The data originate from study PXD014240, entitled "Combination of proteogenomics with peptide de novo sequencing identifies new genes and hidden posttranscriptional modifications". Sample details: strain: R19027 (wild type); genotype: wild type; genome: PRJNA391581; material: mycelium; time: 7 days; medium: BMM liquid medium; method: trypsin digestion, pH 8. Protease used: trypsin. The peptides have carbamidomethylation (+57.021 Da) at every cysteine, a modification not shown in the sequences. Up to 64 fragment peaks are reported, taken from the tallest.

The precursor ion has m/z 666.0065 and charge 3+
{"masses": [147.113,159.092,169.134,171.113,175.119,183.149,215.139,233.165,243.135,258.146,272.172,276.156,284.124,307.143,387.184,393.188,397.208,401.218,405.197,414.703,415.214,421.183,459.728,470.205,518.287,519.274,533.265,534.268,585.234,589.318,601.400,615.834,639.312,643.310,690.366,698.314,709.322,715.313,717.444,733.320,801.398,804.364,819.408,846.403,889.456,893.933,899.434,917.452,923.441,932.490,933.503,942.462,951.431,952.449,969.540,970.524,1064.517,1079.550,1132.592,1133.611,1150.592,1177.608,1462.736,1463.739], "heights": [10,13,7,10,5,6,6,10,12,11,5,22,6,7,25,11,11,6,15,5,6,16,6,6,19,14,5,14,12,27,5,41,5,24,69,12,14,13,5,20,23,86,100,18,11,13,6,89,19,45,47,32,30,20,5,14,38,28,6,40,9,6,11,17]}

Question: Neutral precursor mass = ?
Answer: 1994.998 Da, which is the difference m/z − 1.00728 multiplied by 3.

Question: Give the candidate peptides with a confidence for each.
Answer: {"LPADHPSQAFLETALEEK": "99%"}

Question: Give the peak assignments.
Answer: 147.113 = y1, 183.149 = a2, 215.139 = int. LE-CO, 243.135 = int. LE, 258.146 = y2-H2O, 276.156 = y2, 284.124 = int. PAD, 387.184 = y3-H2O, 397.208 = b4, 405.197 = y3, 414.703 = b8-H2O(2+), 421.183 = int. PADH, 518.287 = y4, 534.268 = b5, 589.318 = y5, 690.366 = y6, 801.398 = y7-H2O, 819.408 = y7, 846.403 = b8, 889.456 = a9, 899.434 = b9-H2O, 917.452 = b9, 932.490 = y8, 1064.517 = b10, 1079.550 = y9, 1132.592 = y10-H2O, 1150.592 = y10, 1177.608 = b11, 1462.736 = y13, 1463.739 = y13 isotope

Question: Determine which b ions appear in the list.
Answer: b4, b5, b8, b9, b10 and b11.